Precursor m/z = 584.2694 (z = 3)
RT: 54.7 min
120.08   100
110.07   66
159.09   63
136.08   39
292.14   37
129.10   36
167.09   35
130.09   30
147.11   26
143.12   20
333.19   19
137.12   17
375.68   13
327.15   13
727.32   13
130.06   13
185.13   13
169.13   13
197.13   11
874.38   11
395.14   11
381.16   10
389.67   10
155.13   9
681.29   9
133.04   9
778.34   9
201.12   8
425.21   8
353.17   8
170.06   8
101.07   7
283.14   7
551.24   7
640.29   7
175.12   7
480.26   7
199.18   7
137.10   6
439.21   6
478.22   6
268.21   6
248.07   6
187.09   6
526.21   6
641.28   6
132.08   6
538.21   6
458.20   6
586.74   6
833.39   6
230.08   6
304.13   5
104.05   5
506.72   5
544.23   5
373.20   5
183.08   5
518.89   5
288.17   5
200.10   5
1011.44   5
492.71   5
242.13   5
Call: VPH(+57.02)WYHFSC(+57.02)FWK, leaning, 65%
Observed mass: 1749.786 Da
Matched peaks: imm. H 110.07 | imm. F 120.08 | y1-18 129.10 | y1-17 130.09 | imm. C(cam) 133.04 | imm. Y 136.08 | y1 147.11 | imm. W 159.09 | a2 169.13 | b2 197.13 | internal-SC(+57.02) 248.07 | internal-PH(+57.02) 292.14 | y2 333.19 | b3-18 373.20 | internal-H(+57.02)W 381.16 | internal-FSC(+57.02) 395.14 | b6(2+) 439.21 | internal-PH(+57.02)W 478.22 | y3 480.26 | y10(3+) 518.89 | internal-H(+57.02)WY 544.23 | y11(3+) 551.24 | y4 640.29 | internal-PH(+57.02)WY 641.28 | internal-H(+57.02)WYH 681.29 | y5 727.32 | internal-PH(+57.02)WYH 778.34 | y6 874.38 | y7 1011.44

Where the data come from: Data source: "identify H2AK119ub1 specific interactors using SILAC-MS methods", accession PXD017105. The sample was taken from Homo sapiens. The study seeks nuclear proteins that bind specifically to nucleosomes carrying H2A lysine 119 monoubiquitination. Immobilised unmodified H2A or H2AK119ub1 mononucleosomes were incubated with SILAC light or heavy 293T nuclear extracts, and the pull-downs were combined and analysed in forward and label-swapped reverse experiments, each in duplicate. Experimental condition: strain: HEK293T; material: nuclear extract pull-down; extract: mononucleosome pull-down, in-gel digest; bait: H2AK119ub1 mononucleosome and unmodified H2A mononucleosome mixed. Peptides were produced with trypsin as the protease. Acquired on Q Exactive with HCD.